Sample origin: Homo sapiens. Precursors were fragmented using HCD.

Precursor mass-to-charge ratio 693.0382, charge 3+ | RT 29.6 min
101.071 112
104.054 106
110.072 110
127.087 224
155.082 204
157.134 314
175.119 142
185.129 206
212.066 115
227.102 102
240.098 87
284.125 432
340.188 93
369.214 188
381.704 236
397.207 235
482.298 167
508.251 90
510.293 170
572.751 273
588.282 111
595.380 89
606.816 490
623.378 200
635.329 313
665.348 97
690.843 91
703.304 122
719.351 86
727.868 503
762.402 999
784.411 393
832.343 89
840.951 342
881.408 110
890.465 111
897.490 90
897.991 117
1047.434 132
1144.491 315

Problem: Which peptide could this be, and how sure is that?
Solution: GPEILLGQGPPQQPPQQHR (0.99)

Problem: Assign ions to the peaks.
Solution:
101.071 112 Imm-Q
104.054 106 unassigned
110.072 110 Imm-H
127.087 224 a2
155.082 204 b2
157.134 314 unassigned
175.119 142 y1
185.129 206 unassigned
212.066 115 unassigned
227.102 102 int PE
240.098 87 unassigned
284.125 432 b3
340.188 93 int PEI
369.214 188 a4
381.704 236 y6++
397.207 235 b4
482.298 167 a5
508.251 90 unassigned
510.293 170 b5
572.751 273 unassigned
588.282 111 unassigned
595.380 89 a6
606.816 490 y10++
623.378 200 b6
635.329 313 y11++
665.348 97 y5
690.843 91 y12-NH3++
703.304 122 unassigned
719.351 86 y13-NH3++
727.868 503 y13++
762.402 999 y6
784.411 393 y14++
832.343 89 unassigned
840.951 342 y15++
881.408 110 unassigned
890.465 111 y7
897.490 90 y16++
897.991 117 y16++ isotope
1047.434 132 unassigned
1144.491 315 unassigned

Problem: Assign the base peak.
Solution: The ion y6 accounts for m/z 762.402: the last 6 residues (PPQQHR), charge 1+.

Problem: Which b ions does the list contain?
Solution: b2, b3, b4, b5 and b6.